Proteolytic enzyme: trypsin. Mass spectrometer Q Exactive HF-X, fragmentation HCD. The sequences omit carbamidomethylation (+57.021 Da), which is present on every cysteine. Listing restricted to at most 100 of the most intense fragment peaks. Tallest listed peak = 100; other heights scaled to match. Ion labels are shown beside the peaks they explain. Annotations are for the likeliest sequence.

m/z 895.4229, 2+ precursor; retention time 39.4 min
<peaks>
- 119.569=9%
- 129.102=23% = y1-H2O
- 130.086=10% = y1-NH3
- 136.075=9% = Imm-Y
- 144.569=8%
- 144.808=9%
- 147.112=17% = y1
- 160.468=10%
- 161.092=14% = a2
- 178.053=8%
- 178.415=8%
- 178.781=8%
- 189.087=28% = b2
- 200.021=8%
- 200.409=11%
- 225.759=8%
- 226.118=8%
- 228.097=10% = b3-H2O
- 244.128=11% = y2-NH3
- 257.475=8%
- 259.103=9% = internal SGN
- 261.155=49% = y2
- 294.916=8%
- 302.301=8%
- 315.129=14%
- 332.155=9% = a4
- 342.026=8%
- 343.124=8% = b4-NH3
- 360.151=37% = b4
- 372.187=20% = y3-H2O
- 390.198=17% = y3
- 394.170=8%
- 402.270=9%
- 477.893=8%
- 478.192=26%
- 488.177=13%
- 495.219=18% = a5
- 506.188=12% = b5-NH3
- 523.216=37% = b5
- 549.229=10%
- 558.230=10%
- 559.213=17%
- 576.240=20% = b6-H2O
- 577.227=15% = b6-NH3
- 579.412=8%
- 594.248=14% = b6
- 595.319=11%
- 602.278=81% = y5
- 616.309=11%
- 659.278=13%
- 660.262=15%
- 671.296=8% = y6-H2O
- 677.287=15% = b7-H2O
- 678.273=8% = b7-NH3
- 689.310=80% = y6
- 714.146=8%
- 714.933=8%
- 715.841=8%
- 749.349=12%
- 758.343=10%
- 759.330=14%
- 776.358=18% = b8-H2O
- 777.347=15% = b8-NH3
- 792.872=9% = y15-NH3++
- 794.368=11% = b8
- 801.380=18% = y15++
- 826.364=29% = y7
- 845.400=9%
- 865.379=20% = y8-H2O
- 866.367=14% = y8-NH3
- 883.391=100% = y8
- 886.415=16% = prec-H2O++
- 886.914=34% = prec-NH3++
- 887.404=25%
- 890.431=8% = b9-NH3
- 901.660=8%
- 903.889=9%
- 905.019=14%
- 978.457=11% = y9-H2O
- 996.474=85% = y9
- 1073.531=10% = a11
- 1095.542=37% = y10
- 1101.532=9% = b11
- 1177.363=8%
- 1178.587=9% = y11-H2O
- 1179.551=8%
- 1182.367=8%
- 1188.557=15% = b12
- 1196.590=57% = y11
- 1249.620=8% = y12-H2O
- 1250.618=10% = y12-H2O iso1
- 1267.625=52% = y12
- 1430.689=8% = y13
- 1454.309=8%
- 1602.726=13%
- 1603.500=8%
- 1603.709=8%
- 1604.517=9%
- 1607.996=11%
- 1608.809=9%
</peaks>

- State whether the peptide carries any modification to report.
  No modification to report.

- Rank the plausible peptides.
  TSGNYATVIGHSPDENK
Confidence: near certain, 99%

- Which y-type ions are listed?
  y1, y2, y3, y5, y6, y7, y8, y9, y10, y11, y12, y13 and y15.

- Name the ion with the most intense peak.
  The ion y8 accounts for m/z 883.391: the last 8 residues (GHSPDENK), charge 1+.

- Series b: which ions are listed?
  b2, b4, b5, b6, b8, b11 and b12.

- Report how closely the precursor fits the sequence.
  The theoretical value, m/z 895.4212, yields a relative error of +1.9 ppm.